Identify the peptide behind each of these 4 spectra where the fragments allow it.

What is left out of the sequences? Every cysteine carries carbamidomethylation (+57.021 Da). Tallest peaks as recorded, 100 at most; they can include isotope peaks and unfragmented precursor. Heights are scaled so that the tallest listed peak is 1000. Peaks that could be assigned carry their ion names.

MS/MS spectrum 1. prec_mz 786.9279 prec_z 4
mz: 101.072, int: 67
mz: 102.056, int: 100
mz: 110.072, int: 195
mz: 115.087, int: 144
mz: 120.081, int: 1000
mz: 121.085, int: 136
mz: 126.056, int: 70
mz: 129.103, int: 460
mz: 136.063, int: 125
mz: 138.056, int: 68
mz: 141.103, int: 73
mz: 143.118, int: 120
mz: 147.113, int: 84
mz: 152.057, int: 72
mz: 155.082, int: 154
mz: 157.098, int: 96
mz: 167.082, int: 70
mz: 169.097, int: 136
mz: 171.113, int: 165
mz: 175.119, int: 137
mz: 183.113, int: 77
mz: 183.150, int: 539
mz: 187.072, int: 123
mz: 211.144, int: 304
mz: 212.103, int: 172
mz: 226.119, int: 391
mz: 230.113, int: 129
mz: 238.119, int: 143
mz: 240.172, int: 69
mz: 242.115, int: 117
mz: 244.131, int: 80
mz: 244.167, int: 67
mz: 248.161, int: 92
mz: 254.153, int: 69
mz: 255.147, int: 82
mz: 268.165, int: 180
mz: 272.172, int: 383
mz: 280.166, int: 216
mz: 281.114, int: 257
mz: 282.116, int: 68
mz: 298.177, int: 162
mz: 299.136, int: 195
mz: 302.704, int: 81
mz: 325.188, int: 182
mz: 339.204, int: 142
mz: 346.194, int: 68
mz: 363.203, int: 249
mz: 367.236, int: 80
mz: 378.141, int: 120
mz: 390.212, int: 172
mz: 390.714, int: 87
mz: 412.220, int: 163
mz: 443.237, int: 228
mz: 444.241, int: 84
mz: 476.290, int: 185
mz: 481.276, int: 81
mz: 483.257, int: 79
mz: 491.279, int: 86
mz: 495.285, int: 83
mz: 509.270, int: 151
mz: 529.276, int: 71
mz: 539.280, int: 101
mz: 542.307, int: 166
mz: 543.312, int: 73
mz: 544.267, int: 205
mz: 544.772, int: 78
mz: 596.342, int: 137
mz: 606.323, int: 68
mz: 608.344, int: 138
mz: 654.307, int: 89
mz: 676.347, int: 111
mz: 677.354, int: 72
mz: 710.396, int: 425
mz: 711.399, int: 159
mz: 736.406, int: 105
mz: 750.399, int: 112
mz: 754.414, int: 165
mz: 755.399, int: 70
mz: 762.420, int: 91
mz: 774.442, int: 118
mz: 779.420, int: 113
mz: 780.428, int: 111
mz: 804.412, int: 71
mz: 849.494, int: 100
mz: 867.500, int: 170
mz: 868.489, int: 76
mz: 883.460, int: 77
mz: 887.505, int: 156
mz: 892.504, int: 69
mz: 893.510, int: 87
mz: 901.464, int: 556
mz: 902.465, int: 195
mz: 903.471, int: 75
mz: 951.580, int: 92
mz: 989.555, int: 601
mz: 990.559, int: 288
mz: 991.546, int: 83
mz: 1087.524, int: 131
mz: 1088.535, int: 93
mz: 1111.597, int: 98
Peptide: unknown
Observed mass: 3143.682 Da

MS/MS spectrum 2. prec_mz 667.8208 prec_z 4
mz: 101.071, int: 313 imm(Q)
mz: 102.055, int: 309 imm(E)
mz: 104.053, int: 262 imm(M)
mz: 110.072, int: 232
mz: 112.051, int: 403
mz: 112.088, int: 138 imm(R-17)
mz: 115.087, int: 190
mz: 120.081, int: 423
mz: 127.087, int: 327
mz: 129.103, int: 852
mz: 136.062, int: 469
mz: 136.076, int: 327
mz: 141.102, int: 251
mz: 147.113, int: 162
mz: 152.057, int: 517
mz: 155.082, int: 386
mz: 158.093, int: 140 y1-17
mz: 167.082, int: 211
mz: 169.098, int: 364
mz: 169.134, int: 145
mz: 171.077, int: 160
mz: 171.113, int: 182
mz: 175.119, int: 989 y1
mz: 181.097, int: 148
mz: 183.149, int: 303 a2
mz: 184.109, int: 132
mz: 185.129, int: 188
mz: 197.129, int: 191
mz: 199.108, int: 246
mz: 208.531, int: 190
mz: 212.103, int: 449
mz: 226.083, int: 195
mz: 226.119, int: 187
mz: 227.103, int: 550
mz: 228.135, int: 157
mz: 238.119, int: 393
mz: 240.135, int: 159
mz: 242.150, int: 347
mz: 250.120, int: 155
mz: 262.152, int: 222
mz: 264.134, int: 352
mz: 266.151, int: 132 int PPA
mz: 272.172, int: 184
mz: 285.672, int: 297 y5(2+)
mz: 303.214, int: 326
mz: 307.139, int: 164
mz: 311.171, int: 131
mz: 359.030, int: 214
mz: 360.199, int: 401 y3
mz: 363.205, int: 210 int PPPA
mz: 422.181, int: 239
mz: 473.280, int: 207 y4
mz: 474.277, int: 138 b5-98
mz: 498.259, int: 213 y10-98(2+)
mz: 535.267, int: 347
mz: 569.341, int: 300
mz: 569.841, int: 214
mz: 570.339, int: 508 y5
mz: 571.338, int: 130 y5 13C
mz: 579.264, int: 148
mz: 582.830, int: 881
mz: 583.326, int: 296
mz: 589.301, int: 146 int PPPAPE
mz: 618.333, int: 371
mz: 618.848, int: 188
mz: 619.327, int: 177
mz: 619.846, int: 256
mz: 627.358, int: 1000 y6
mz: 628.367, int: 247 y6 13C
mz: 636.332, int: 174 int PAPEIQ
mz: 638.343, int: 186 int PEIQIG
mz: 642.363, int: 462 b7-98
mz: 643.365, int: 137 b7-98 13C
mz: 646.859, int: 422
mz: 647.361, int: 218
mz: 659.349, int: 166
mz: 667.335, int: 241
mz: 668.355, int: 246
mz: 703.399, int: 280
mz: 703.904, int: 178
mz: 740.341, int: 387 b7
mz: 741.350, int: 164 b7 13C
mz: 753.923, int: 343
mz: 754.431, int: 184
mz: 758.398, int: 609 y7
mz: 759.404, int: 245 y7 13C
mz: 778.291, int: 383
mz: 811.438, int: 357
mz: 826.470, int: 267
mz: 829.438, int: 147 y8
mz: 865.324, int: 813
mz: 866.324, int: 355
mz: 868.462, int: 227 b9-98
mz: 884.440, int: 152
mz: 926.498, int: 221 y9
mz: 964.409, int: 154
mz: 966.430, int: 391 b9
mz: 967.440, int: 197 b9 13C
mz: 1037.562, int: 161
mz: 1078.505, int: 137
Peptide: LPS[Phospho]PPPAPEIQIGPTS[Phospho]PAMGPIANR (90%); alternatively LPS[Phospho]PPPAPEIQIGPT[Phospho]SPAMGPIANR (5%)
These differ only in where the modification sits.
Molecular formula: C112H184N30O39P2S; Observed mass: 2667.254 Da

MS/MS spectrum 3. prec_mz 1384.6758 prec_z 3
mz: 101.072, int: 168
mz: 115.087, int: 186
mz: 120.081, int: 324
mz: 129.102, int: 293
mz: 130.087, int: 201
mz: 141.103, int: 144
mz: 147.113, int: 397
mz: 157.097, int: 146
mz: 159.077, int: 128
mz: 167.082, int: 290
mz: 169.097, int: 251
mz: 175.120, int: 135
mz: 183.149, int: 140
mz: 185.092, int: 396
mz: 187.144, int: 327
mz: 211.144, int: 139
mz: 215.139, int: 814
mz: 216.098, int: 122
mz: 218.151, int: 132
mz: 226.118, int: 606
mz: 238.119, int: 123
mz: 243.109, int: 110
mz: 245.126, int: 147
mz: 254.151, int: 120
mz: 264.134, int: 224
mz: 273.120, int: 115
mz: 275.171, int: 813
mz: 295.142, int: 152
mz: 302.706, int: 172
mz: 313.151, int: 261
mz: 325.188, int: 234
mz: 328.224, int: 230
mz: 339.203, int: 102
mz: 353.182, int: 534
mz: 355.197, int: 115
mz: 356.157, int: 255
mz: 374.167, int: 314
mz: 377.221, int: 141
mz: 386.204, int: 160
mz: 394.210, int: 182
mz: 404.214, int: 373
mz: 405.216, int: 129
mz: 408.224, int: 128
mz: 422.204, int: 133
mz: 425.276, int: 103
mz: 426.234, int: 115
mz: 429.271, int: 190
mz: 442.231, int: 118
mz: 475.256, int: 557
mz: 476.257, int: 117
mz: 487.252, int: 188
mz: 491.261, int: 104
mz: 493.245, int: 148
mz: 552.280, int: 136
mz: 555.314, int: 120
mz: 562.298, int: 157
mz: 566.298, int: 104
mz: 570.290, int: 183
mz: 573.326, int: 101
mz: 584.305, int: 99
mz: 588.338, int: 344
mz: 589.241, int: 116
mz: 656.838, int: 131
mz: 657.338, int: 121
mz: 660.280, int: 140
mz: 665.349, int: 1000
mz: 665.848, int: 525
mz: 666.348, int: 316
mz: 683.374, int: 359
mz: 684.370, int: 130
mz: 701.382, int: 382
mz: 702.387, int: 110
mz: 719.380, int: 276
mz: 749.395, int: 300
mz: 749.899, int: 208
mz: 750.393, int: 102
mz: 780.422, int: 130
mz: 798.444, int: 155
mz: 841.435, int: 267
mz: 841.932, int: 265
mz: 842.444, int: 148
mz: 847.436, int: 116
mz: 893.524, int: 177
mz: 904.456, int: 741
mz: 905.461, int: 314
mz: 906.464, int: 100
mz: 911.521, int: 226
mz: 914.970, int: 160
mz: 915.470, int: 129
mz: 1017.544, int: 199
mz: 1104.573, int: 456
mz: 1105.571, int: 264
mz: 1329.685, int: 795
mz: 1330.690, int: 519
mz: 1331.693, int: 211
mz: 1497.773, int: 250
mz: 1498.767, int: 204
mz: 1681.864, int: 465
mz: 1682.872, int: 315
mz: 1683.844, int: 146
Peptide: unidentified
Observed mass: 4151.006 Da

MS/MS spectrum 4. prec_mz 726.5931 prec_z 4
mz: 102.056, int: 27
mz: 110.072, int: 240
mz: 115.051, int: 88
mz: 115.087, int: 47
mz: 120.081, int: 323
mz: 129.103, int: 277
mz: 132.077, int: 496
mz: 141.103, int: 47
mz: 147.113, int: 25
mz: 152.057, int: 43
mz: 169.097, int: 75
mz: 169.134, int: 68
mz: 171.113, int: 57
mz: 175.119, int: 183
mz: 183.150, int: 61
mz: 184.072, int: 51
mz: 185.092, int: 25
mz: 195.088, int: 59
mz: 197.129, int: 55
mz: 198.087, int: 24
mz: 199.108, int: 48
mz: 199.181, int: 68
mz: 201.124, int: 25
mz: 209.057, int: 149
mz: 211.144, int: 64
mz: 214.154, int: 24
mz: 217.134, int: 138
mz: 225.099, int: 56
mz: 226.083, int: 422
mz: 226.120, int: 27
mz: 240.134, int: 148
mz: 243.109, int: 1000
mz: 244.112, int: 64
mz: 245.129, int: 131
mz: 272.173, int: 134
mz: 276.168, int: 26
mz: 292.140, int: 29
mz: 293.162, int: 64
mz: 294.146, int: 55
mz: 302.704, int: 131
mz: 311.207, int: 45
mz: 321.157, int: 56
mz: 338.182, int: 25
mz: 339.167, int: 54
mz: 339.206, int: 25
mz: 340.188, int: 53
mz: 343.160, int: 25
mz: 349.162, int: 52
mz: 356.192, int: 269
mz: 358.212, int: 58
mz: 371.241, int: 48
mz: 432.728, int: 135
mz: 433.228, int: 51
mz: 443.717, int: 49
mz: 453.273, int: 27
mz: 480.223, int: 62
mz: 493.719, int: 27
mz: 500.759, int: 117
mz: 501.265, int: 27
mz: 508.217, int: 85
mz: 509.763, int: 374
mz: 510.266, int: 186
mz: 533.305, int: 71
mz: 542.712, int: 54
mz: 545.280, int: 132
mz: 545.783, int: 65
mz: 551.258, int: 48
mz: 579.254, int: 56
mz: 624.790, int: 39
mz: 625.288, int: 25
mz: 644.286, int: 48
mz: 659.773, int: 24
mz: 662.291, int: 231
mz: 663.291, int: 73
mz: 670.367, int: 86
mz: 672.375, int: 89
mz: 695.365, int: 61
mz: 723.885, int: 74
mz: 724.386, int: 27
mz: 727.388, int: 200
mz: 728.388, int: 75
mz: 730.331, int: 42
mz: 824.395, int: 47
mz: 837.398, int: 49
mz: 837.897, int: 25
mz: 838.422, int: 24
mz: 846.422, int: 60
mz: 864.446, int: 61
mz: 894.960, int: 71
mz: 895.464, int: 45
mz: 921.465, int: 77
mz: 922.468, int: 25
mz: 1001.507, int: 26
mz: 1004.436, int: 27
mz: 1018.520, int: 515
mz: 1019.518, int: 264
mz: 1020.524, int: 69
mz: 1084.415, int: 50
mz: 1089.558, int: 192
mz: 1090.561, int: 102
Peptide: unassigned
Observed mass: 2902.343 Da

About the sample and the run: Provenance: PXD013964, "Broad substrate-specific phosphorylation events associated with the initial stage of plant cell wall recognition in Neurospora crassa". The biological material was derived from Neurospora crassa. Tandem mass spectra were obtained on Q Exactive.